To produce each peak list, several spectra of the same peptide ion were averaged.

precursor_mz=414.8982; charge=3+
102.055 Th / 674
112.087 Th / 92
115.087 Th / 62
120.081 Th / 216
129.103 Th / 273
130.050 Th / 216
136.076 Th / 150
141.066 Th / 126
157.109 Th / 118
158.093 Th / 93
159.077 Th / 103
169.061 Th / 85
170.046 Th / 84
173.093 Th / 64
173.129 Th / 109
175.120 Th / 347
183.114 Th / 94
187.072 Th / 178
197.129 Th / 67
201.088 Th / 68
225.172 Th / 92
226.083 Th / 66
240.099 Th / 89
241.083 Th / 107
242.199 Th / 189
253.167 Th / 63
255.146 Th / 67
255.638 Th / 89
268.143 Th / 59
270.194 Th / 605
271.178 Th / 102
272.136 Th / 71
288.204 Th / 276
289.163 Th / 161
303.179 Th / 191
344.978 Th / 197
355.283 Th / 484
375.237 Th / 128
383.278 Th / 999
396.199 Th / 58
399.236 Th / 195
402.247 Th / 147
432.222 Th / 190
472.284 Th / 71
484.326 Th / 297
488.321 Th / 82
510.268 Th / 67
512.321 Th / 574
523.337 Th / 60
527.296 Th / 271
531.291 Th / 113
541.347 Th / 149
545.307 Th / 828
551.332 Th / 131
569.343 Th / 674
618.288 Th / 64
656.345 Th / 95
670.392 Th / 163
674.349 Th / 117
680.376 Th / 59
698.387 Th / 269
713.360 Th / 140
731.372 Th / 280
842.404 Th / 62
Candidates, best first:
- RLLEGEEQRL, confident, 99%
Calculated monoisotopic mass: 1241.6728 Da; Bond coverage: 6 of 9
Peak annotations: 383.278 b3 | 545.307 y4 | 102.055 immonium E | 569.343 b5 | 270.194 b2 | 512.321 b4 | 355.283 a3 | 484.326 a4 | 731.372 y6 | 288.204 y2 | 527.296 y4-18 | 698.387 b6 | 399.236 y3-17 | 242.199 a2 | 187.072 internal EG | 670.392 a6 | 541.347 a5 | 713.360 y6-18 | 551.332 b5-18 | 674.349 y5 | 159.077 internal EG-28 | 271.178 y2-17 | 656.345 y5-18 | 112.087 immonium R-17 | 169.061 internal EG-18 | 253.167 b2-17 | 842.404 y7-18 | 680.376 b6-18

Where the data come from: The sample analysed here came from Homo sapiens. The experiment used HCD for fragmentation.